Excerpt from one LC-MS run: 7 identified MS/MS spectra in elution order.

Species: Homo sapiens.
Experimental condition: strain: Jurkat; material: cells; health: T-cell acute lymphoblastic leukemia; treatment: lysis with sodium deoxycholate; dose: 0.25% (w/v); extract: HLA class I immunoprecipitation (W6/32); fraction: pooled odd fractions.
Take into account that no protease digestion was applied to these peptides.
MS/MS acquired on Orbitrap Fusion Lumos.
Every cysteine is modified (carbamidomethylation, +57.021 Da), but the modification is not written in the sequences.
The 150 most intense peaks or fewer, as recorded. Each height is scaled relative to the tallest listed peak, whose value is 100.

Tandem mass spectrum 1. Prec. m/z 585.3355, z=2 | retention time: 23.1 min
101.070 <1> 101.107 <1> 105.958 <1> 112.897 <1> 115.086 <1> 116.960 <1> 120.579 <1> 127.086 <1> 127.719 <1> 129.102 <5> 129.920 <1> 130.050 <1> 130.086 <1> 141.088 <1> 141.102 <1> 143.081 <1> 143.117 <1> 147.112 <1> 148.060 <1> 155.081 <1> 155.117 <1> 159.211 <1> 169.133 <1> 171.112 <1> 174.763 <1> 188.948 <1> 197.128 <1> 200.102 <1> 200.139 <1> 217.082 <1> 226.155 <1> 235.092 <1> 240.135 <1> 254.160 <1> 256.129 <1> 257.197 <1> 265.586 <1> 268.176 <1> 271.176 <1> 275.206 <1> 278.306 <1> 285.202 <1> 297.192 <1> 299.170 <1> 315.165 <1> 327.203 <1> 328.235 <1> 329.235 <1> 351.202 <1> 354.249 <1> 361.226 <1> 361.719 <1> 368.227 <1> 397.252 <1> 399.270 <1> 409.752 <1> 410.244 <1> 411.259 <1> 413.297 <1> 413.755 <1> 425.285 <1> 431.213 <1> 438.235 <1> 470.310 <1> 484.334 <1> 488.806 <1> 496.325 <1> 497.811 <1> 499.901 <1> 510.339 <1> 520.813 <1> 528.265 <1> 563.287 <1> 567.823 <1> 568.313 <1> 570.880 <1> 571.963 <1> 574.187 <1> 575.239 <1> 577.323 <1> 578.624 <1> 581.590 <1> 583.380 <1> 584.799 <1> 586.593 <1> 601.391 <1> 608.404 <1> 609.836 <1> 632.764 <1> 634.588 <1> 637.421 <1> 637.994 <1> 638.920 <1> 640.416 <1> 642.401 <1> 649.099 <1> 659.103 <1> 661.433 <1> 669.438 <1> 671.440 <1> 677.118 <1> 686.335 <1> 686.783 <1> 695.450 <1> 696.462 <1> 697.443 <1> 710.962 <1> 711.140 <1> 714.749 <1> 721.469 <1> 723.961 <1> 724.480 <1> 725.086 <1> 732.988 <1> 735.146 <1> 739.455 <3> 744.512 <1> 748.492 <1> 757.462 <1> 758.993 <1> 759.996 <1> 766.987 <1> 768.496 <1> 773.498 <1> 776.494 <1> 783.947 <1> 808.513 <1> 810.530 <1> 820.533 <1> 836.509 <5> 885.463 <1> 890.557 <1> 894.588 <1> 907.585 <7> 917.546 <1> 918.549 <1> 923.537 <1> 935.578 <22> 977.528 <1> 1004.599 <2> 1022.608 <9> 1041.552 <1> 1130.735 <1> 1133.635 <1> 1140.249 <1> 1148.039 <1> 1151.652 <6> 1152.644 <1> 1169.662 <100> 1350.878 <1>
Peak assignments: y1 at 148.060; y2 at 235.092; y4 at 431.213; y5 at 528.265; y7 at 686.335; y9 at 885.463; b2 at 285.202; b3 at 413.297; b4 at 484.334; b6 at 642.401; b7 at 739.455; b8 at 836.509; b9 at 935.578; b10 at 1022.608; y1-H2O at 130.050; y2-H2O at 217.082; b2-NH3 at 268.176; b7-H2O++ at 361.226; b7-NH3++ at 361.719; b8-H2O++ at 409.752; b8-NH3++ at 410.244; b10-H2O at 1004.599; a1 at 101.107; a8 at 808.513; a9 at 907.585; precursor at 1169.662; internal-TGP at 256.129; internal-GPPV at 351.202
Proposed peptide: KRKATGPPVSE
ID confidence: 0.99
Also possible: n/a
Chemical formula: C50H88N16O16 | Mass error: +0.0 ppm

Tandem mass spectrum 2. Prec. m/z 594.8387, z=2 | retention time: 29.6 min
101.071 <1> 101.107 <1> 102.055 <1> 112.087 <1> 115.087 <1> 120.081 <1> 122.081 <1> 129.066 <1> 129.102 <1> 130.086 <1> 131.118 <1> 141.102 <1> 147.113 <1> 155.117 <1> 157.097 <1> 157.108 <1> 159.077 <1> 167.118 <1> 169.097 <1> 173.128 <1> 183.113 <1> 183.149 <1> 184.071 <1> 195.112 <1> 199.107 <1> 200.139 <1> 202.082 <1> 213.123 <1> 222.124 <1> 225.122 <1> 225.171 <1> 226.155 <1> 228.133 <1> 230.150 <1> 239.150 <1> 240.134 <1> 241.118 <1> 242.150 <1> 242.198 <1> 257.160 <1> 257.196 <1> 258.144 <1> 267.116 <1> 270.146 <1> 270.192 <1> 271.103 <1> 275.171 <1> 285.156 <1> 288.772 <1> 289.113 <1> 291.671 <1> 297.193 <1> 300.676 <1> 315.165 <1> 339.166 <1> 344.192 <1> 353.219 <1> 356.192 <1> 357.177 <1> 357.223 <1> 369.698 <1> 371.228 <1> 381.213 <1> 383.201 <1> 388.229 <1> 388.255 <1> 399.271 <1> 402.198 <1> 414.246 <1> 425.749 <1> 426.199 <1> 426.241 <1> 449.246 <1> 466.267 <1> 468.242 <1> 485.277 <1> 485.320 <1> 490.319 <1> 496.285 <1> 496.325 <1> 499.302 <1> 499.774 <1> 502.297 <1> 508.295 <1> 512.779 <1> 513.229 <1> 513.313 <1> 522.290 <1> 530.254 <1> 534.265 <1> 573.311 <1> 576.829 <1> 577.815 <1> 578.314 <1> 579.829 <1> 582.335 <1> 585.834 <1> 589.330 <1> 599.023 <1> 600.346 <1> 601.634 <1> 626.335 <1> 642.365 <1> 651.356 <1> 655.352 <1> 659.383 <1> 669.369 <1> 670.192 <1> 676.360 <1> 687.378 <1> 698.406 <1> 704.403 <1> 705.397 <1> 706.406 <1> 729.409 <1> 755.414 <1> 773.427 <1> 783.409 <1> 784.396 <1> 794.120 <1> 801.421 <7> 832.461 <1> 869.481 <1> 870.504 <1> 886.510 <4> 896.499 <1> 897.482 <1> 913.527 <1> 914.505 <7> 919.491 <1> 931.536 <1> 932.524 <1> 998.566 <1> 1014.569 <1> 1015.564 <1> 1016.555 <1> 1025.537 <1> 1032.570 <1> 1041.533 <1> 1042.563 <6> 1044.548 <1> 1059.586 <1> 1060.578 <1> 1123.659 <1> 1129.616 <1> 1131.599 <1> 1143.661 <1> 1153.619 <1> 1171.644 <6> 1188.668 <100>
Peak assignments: y1 at 147.113; y2 at 275.171; y3 at 388.255; y4 at 502.297; y5 at 589.330; y6 at 676.360; y9 at 919.491; y10 at 1032.570; b2 at 270.192; b3 at 357.223; b4 at 414.246; b5 at 513.313; b5++ at 257.160; b6 at 600.346; b6++ at 300.676; b7 at 687.378; b7++ at 344.192; b8 at 801.421; b9 at 914.505; b10 at 1042.563; y1-H2O at 129.102; y1-NH3 at 130.086; y2-NH3 at 258.144; y3-NH3 at 371.228; b5-NH3 at 496.285; b6-H2O at 582.335; b6-H2O++ at 291.671; b7-H2O at 669.369; b8-H2O at 783.409; b8-NH3 at 784.396; b9-H2O at 896.499; b9-NH3 at 897.482; b9-NH3++ at 449.246; b10-NH3 at 1025.537; b10-H2O++ at 512.779; a2 at 242.198; a5 at 485.320; a7 at 659.383; a8 at 773.427; a9 at 886.510; a10 at 1014.569; precursor-H2O++ at 585.834; precursor at 1188.668; immonium Q at 101.071; immonium K at 101.107; immonium R-NH3 at 112.087; a10 M+1 at 1015.564
Proposed peptide: RLSGVSSNIQK
ID confidence: 0.90
Also possible: n/a
Chemical formula: C49H89N17O17 | Mass error: +0.5 ppm

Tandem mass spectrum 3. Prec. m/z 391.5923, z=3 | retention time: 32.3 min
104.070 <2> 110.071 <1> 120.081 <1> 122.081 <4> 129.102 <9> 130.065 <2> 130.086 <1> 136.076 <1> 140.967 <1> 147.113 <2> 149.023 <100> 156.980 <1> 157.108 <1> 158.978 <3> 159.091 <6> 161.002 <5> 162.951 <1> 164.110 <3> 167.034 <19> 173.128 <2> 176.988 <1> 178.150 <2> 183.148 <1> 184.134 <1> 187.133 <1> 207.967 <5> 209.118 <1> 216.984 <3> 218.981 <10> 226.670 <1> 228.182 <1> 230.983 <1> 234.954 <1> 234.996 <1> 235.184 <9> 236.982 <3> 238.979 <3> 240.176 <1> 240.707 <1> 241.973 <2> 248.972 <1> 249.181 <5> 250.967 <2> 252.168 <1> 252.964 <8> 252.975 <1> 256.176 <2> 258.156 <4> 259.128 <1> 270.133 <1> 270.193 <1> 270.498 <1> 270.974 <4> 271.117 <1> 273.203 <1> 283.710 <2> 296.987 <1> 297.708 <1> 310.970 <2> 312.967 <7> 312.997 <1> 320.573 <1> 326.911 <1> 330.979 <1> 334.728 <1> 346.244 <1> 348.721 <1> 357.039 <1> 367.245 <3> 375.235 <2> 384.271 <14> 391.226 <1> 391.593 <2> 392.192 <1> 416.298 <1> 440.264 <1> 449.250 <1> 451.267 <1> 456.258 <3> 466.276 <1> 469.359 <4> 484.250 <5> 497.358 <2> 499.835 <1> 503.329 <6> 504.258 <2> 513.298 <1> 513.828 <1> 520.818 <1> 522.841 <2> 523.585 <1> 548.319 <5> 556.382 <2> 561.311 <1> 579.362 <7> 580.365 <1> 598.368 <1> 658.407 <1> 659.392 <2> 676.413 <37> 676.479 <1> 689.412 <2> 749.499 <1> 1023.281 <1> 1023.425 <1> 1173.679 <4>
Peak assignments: y1 at 147.113; y3 at 466.276; y4 at 579.362; y5 at 676.413; b2 at 256.176; b3 at 384.271; b4 at 497.358; b4++ at 249.181; b5++ at 297.708; b8++ at 513.828; y1-H2O at 129.102; y1-NH3 at 130.086; y3-NH3 at 449.250; y5-NH3 at 659.392; b2-NH3++ at 120.081; b3-NH3 at 367.245; b4-H2O++ at 240.176; a2 at 228.182; a4 at 469.359; precursor+++ at 391.593; immonium Y at 136.076; y4 M+1 at 580.365
Proposed peptide: RVKIPLRYK
ID confidence: 0.99
Also possible: n/a
Chemical formula: C55H97N17O11 | Mass error: -0.2 ppm

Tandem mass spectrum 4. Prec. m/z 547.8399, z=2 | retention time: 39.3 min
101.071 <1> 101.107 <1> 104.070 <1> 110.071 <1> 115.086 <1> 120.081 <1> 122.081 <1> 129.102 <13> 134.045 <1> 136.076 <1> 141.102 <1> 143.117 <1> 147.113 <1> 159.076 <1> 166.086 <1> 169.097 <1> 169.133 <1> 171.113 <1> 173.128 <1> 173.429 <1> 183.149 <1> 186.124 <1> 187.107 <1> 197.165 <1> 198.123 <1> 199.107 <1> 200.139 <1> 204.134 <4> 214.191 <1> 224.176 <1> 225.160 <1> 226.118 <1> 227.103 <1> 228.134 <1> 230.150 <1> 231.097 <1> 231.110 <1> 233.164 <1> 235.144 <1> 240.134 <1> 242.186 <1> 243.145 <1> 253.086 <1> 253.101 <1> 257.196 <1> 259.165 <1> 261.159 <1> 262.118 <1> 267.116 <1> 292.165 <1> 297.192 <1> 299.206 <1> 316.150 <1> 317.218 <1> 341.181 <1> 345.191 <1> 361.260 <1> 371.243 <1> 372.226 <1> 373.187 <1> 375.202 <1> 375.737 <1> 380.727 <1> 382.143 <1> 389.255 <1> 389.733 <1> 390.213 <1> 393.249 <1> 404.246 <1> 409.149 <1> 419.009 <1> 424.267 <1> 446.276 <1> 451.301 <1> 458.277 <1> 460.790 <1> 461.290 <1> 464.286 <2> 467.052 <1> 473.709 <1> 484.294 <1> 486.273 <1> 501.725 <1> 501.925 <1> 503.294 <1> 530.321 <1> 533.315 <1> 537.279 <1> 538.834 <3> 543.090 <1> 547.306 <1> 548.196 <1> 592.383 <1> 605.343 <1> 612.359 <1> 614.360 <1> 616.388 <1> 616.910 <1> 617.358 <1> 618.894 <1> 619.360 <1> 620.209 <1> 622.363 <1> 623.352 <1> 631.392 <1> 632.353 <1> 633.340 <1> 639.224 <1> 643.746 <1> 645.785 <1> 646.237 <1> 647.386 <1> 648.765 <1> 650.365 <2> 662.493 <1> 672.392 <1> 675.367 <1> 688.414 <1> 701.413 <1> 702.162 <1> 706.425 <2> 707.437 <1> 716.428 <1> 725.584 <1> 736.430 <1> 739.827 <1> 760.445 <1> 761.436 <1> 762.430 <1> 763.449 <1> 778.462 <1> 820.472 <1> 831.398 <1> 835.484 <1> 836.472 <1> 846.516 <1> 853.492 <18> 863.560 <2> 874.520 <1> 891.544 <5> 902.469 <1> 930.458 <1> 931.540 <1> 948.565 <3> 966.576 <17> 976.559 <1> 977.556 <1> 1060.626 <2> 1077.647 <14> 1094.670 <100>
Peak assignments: y1 at 147.113; y2 at 204.134; y3 at 317.218; y4 at 464.286; y5 at 592.383; y6 at 706.425; y7 at 853.492; y8 at 966.576; b2 at 242.186; b3 at 389.255; b4 at 503.294; b5 at 631.392; b6 at 778.462; b6++ at 389.733; b7 at 891.544; b7++ at 446.276; b8 at 948.565; y1-H2O at 129.102; y2-H2O at 186.124; y2-NH3 at 187.107; y3-H2O at 299.206; y7-NH3 at 836.472; b2-H2O at 224.176; b2-NH3 at 225.160; b3-H2O at 371.243; b3-NH3 at 372.226; b4-NH3 at 486.273; b4-H2O++ at 243.145; b5-NH3 at 614.360; b6-H2O at 760.445; b6-NH3 at 761.436; b6-H2O++ at 380.727; b7-NH3 at 874.520; b8-NH3 at 931.540; a1 at 101.107; a2 at 214.191; a3 at 361.260; precursor-H2O++ at 538.834; precursor at 1094.670; internal-LFN at 375.202; internal-FNK at 390.213; internal-FNKF at 537.279; immonium F at 120.081
Proposed peptide: KLFNKFIGK
ID confidence: 0.99
Also possible: n/a
Chemical formula: C54H87N13O11 | Mass error: +0.4 ppm

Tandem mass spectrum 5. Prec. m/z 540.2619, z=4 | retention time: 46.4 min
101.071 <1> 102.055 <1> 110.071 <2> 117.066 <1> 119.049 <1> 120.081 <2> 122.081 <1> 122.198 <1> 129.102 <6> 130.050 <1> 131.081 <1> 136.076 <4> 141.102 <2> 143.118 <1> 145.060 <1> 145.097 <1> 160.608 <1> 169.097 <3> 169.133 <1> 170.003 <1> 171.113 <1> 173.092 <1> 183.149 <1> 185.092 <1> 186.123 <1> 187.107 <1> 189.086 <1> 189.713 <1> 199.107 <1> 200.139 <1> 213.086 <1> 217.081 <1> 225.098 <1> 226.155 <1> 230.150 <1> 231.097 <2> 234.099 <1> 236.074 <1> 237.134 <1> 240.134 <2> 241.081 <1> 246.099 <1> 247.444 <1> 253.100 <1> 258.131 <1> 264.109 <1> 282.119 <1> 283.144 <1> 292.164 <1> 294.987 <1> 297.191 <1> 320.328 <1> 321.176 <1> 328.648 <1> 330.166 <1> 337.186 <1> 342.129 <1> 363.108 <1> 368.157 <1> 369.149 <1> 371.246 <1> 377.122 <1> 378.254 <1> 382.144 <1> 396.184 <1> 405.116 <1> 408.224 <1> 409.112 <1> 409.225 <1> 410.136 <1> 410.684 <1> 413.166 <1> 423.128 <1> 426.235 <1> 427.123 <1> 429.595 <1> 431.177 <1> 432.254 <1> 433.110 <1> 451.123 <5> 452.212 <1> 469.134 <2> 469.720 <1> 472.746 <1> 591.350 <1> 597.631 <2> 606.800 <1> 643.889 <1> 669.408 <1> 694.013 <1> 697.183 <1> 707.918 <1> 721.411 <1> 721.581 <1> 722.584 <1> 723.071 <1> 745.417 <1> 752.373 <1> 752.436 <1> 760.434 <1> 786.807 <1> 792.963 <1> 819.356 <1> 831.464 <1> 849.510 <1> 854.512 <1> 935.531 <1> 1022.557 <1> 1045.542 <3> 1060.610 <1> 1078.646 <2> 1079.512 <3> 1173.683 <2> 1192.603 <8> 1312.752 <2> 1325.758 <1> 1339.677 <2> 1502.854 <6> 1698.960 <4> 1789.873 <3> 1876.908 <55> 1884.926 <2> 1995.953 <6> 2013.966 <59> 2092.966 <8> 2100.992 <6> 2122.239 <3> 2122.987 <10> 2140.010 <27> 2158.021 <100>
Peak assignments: y5++ at 258.131; y9++ at 472.746; y10 at 1045.542; y11 at 1192.603; y12 at 1339.677; y15 at 1789.873; y16 at 1876.908; y17 at 2013.966; y18 at 2100.992; b2 at 145.060; b3 at 282.119; b4 at 369.149; b6++ at 328.648; b7 at 819.356; y1-H2O at 130.050; y17-H2O at 1995.953; b3-H2O at 264.109; a2 at 117.066; precursor++ at 1079.512; precursor at 2158.021; internal-SV-H2O at 169.097; internal-SV at 187.107; internal-TS at 189.086; internal-SH at 225.098; immonium E at 102.055; immonium H at 110.071; immonium F at 120.081; immonium Y at 136.076
Proposed peptide: GSHSMRYFFTSVSRPGRGE
ID confidence: 0.90
Also possible: n/a
Chemical formula: C93H140N30O28S | Mass error: +0.5 ppm

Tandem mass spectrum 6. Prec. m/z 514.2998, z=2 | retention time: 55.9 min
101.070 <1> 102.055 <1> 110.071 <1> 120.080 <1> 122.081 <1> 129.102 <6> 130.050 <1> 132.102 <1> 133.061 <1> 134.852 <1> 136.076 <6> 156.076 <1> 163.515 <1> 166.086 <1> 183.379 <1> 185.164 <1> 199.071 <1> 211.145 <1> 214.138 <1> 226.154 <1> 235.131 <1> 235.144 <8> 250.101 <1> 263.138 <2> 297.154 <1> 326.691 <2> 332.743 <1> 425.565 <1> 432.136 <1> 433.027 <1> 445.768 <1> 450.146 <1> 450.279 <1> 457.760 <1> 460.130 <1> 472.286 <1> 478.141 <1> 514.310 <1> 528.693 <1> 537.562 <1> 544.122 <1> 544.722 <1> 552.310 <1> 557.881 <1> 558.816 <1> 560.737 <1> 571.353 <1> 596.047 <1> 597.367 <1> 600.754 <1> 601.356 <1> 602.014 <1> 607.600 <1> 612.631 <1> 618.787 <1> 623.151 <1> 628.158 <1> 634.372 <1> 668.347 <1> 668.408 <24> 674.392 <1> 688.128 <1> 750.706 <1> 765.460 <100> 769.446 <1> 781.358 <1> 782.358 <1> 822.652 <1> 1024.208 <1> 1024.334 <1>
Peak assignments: y1 at 132.102; y4 at 472.286; y5 at 571.353; y6 at 668.408; y7 at 765.460; b2 at 263.138; a2 at 235.144; internal-PPVR at 450.279; internal-PPVRPS at 634.372; immonium Y at 136.076
Proposed peptide: VYPPVRPSL
ID confidence: 0.90
Also possible: n/a
Chemical formula: C49H78N12O12 | Mass error: -1.1 ppm

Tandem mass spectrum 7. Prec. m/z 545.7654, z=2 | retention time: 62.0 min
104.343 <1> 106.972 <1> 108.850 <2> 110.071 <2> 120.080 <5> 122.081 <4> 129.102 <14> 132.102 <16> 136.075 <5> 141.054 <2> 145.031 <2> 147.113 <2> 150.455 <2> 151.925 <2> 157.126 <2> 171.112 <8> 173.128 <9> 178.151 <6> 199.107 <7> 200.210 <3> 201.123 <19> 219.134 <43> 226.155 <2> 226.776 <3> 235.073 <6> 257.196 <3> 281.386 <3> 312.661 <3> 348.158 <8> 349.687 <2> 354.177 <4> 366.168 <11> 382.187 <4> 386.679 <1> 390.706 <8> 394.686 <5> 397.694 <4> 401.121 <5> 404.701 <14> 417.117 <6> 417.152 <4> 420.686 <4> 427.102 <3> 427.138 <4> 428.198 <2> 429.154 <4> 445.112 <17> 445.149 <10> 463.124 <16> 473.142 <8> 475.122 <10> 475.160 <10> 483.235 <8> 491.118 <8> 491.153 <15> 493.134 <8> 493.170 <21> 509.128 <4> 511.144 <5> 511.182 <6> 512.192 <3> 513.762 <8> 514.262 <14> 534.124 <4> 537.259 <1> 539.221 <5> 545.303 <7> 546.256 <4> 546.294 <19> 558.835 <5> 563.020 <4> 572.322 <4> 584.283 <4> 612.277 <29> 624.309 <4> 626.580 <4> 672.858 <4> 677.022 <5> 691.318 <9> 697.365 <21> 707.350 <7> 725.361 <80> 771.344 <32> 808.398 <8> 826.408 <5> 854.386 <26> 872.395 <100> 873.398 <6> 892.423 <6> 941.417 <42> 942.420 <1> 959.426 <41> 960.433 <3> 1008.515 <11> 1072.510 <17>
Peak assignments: y1 at 132.102; y2 at 219.134; y3 at 366.168; y7 at 892.423; b2 at 199.107; b4 at 483.235; b5 at 612.277; b6 at 725.361; b7 at 872.395; b8 at 959.426; y2-H2O at 201.123; y3-H2O at 348.158; b6-H2O at 707.350; b6-H2O++ at 354.177; b7-CH4SO at 808.398; b7-H2O at 854.386; b8-H2O at 941.417; a2 at 171.112; a5 at 584.283; a6 at 697.365; precursor-CH4SO++ at 513.762; internal-M(ox)S at 235.073; internal-PFH at 382.187; internal-PFHEI at 624.309; internal-PFHEIM(ox) at 771.344; immonium H at 110.071; immonium F at 120.080; b7 M+1 at 873.398; b8-H2O M+1 at 942.420; b8 M+1 at 960.433
Proposed peptide: TPFHEIM(ox)SL
ID confidence: 0.99
Also possible: n/a
Chemical formula: C49H75N11O15S | Mass error: -0.2 ppm